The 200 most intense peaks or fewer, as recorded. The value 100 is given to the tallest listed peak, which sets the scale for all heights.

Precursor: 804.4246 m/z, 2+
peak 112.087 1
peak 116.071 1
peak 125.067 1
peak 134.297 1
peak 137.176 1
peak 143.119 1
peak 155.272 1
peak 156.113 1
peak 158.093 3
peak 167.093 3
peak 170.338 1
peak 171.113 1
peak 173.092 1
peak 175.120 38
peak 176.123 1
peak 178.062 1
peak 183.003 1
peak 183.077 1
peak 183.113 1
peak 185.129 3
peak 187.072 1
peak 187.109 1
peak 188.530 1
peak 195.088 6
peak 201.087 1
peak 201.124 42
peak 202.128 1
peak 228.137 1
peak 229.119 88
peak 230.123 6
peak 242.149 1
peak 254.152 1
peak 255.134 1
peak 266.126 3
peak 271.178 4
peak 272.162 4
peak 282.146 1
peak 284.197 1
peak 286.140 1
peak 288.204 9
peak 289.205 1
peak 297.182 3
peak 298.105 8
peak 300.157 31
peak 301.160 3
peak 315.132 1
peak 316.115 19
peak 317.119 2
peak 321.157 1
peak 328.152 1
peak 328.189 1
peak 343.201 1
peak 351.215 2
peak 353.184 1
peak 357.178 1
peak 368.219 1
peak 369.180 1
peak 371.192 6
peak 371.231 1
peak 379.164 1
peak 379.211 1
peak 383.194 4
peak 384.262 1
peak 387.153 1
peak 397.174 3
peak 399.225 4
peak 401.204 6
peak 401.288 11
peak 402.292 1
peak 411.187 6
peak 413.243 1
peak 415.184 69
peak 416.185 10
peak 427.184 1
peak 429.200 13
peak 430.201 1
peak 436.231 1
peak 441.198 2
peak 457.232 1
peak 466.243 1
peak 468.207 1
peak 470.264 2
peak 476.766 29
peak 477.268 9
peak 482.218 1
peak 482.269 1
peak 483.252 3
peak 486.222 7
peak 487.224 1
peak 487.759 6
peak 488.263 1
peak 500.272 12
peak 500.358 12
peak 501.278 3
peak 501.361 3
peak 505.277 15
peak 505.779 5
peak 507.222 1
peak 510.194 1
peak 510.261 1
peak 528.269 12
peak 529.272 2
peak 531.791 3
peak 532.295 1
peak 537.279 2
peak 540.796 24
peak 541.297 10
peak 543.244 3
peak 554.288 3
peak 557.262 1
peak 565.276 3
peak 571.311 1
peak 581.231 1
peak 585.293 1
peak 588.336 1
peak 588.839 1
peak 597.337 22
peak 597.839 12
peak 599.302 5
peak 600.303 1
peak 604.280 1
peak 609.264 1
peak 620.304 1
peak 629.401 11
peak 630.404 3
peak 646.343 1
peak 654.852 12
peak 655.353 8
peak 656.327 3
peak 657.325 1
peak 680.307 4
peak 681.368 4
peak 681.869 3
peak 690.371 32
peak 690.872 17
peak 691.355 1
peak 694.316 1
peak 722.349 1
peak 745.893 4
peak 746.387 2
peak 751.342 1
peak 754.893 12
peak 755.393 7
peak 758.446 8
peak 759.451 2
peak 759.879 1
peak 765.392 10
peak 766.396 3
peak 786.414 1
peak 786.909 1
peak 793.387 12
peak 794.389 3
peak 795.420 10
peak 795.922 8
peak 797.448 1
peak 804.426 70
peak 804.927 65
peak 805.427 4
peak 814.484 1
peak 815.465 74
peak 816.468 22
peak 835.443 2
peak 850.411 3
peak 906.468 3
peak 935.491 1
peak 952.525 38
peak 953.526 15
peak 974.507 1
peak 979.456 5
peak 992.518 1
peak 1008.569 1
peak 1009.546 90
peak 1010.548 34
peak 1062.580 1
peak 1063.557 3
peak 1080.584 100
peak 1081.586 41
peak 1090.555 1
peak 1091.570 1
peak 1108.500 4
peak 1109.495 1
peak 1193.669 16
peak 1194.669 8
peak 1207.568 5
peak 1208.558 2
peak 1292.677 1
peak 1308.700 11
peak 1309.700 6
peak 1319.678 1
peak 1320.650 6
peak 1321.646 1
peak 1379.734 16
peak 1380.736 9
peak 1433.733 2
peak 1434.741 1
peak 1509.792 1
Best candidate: VEADIAGHGQ[+0.9840]EVLIR
Match confidence: 99%
PTMs: deamidation on Q10
Molecular formula: C69H114N20O24
Theoretical neutral mass: 1606.8315 Da
Intensity explained: 92%
Cleavages seen: 14 of 14
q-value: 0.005
Protein: Myoglobin (MB, P68082)
Residues: 18-32
Protein's organism: Equus caballus
Residues the ladder does not order: none
Matched peaks:
imm. R-NH3 112.087
y1-NH3 158.093
int. GH-CO 167.093
int. EA-CO 173.092
y1 175.120
y1 isotope 176.123
int. EA-H2O 183.077
int. IA 185.129
int. AD 187.072
int. GH 195.088
int. EA 201.087
a2 201.124
a2 isotope 202.128
b2 229.119
b2 isotope 230.123
int. IAG 242.149
int. AGH 266.126
y2-NH3 271.178
a3 272.162
b3-H2O 282.146
y2 288.204
y2 isotope 289.205
int. EAD-H2O 298.105
b3 300.157
b3 isotope 301.160
int. EAD 316.115
int. EAD isotope 317.119
int. DIAG 357.178
int. ADIA 371.192
int. IAGH 379.211
y3-NH3 384.262
b4-H2O 397.174
y3 401.288
y3 isotope 402.292
b4 415.184
b4 isotope 416.185
int. EADI 429.200
int. EADI isotope 430.201
y8++ 476.766
y8++ isotope 477.268
a5 500.272
y4 500.358
a5 isotope 501.278
y4 isotope 501.361
y9++ 505.277
y9++ isotope 505.779
b5-H2O 510.261
b5 528.269
b5 isotope 529.272
y10-H2O++ 531.791
y10-H2O++ isotope 532.295
y10++ 540.796
y10++ isotope 541.297
a6 571.311
y11-H2O++ 588.336
y11-H2O++ isotope 588.839
y11++ 597.337
y11++ isotope 597.839
b6 599.302
b6 isotope 600.303
b12++ 604.280
y5 629.401
y5 isotope 630.404
y12-NH3++ 646.343
y12++ 654.852
y12++ isotope 655.353
b7 656.327
b7 isotope 657.325
y13-H2O++ 681.368
y13-H2O++ isotope 681.869
y13++ 690.371
y13++ isotope 690.872
y14-H2O++ 745.893
y14++ 754.893
y14++ isotope 755.393
y6 758.446
y6 isotope 759.451
a8 765.392
a8 isotope 766.396
b8 793.387
b8 isotope 794.389
p-H2O++ 795.420
p-H2O++ isotope 795.922
y7-H2O 797.448
p++ 804.426
p++ isotope 804.927
p++ 2nd isotope 805.427
y7 815.465
y7 isotope 816.468
b9 850.411
y8-NH3 935.491
y8 952.525
y8 isotope 953.526
b10 979.456
y9-NH3 992.518
y9 1009.546
y9 isotope 1010.548
y10-H2O 1062.580
y10-NH3 1063.557
y10 1080.584
y10 isotope 1081.586
b11 1108.500
b11 isotope 1109.495
y11 1193.669
y11 isotope 1194.669
b12 1207.568
y12 1308.700
y12 isotope 1309.700
b13 1320.650
b13 isotope 1321.646
y13 1379.734
y13 isotope 1380.736
b14 1433.733
b14 isotope 1434.741

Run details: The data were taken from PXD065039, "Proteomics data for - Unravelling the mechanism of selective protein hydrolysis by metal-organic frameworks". Taxon: Bos taurus. Sample details: material: purified myoglobin; treatment: UiO-66 hydrolysis. Protein cleavage by trypsin. Analysis was carried out on Q Exactive HF.